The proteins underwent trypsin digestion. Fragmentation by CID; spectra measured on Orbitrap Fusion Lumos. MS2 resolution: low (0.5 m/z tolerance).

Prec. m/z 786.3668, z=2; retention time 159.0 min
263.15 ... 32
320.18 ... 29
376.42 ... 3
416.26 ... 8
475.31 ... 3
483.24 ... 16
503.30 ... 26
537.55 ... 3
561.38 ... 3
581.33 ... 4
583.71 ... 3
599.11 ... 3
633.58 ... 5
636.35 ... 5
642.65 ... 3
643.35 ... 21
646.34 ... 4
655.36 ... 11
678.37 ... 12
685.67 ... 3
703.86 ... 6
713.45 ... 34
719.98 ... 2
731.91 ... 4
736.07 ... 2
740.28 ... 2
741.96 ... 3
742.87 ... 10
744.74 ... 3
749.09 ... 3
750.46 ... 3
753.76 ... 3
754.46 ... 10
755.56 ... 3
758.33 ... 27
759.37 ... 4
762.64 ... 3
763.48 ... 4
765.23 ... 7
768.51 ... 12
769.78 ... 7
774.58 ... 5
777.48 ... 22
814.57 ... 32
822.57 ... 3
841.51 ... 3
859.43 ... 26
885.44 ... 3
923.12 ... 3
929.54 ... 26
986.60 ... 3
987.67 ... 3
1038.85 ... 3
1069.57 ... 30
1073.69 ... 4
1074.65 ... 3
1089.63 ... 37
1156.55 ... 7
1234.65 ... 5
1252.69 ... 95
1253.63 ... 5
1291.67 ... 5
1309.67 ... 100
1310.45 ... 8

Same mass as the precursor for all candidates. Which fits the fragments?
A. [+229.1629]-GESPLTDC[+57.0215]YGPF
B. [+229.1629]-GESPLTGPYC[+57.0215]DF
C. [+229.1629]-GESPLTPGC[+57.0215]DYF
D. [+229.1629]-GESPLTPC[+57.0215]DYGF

A, peptide [+229.1629]-GESPLTDC[+57.0215]YGPF. Compare the matched b and y ions: 16 for A, 9 for B, 8 for C and 8 for D.

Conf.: 99%
Peaks accounted for: 1309.67: b10, 1252.69: b9, 1089.63: b8, 713.45: b5, 263.15: y2, 814.57: b6, 1069.57: y9, 320.18: y3, 758.33: y6, 859.43: y7, 503.30: b3, 929.54: b7, 777.48: precursor-H2O²⁺, 643.35: y5, 483.24: y4, 416.26: b2, 1156.55: y10, 1291.67: b10-H2O, 1253.63: b9 M+1, 1234.65: b9-H2O, 759.37: y6 M+1, 475.31: a3, 740.28: y6-H2O